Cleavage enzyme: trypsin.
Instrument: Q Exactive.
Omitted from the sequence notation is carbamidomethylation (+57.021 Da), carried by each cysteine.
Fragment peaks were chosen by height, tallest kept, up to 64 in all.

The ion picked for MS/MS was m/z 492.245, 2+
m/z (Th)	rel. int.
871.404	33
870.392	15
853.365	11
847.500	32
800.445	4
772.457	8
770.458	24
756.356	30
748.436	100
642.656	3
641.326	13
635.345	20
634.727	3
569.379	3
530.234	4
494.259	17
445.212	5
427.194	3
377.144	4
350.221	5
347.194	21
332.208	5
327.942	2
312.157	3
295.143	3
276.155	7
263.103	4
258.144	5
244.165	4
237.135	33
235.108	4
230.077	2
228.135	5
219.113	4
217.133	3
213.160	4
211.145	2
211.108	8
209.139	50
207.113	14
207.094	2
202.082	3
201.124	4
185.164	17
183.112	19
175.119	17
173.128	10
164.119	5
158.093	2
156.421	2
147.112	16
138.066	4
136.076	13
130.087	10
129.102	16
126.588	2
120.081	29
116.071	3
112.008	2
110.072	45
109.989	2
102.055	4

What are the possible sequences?
LNDFFAEK
Certainty: high, 99%

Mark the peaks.
756.356 (y6), 120.081 (imm F), 347.194 (y3), 494.259 (y4), 147.112 (y1), 129.102 (y1-18), 870.392 (y7), 641.326 (y5), 853.365 (y7-17), 130.087 (y1-17), 211.108 (b2-17), 276.155 (y2), 258.144 (y2-18), 228.135 (b2), 377.144 (int(NDF)), 102.055 (imm E), 427.194 (y7-17(2+))

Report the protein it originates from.
Dynein, axonemal, heavy chain 3, isoform D (Dnah3, Q9VZ77), residues 3189 to 3196.